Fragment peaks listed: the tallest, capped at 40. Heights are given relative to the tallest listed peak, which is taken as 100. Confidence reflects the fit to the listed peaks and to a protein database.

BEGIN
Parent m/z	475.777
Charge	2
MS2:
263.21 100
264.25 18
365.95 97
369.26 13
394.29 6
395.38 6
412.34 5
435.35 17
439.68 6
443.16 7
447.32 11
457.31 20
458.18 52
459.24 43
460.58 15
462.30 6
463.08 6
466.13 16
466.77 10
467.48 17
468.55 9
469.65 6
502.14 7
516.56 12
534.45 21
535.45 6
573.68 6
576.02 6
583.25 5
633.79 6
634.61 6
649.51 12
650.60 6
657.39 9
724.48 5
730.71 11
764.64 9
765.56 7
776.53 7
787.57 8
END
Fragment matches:
| m/z | ion |
|---|---|
| 435.35 | y_3 |
| 534.45 | y_4 |
| 365.95 | y_6 2+ |
| 787.57 | y_7 |
| 394.29 | y_7 2+ |
| 776.53 | b_7 |
| 466.77 | precursor-H2O 2+ |
| 535.45 | y_4 isotope |
Proposed sequence: YGPVVFLR
Estimated probability: 99%
Mods: none
Molecular formula: C47H71N11O10
Monoisotopic mass: 949.5385 Da
Backbone bonds with an ion: 5 of 7
Stretches of unproven order: P3-V4, F6-L7

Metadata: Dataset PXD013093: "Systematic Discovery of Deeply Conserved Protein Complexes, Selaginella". This sample is of Selaginella moellendorffii origin. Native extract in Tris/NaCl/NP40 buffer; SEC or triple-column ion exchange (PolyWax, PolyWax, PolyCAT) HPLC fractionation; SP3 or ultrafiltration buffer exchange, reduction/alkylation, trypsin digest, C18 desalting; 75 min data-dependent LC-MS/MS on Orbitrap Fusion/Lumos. Recorded for this sample: run type: fraction series; material: green tissue; extract: native protein extract, size exclusion chromatography; fraction: SEC fraction 03. Enzyme used for proteolysis: trypsin. Analysis was carried out on Orbitrap Fusion Lumos. Fragment masses are of low resolution, good to about 0.5 m/z.